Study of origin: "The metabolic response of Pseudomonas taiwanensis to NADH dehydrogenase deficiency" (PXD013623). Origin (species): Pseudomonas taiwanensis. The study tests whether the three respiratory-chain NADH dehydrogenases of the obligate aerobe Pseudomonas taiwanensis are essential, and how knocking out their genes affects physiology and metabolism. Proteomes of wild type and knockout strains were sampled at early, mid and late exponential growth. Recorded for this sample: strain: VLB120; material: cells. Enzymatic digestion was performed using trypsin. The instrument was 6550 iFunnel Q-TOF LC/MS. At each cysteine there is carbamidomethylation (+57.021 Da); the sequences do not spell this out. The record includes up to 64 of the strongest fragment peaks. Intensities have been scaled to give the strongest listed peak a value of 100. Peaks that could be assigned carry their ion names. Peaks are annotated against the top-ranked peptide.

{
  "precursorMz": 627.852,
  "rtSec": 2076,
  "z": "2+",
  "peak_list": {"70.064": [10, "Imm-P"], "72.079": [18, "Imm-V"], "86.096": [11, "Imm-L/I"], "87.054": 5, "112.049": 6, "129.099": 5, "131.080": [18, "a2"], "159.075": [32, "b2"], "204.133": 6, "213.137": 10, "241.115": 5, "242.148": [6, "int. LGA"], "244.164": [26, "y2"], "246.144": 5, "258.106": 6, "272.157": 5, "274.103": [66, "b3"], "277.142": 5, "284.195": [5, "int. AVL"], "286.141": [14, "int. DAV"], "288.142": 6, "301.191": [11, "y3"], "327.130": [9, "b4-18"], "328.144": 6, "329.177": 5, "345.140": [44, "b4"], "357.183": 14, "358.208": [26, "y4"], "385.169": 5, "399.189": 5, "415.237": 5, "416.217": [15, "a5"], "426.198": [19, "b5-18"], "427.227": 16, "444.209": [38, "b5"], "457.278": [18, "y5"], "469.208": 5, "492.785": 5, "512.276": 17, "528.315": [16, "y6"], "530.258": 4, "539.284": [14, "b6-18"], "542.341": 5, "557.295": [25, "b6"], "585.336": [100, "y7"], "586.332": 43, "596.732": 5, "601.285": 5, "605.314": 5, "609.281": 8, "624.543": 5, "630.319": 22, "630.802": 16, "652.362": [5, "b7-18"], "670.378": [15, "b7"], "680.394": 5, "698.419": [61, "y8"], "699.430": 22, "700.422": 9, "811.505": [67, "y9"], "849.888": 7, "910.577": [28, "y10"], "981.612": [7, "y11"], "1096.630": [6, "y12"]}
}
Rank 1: SADAVLLGAVGGPK (99%)
Molecular formula: C55H95N15O18; Monoisotopic mass: 1253.6980 Da; Matched intensity: 70%; Cleavages seen: 11 of 13; From protein: 3-isopropylmalate dehydrogenase (leuB, A0ABR6VE25); Protein positions: 65-78; Neutral mass: 1253.689 Da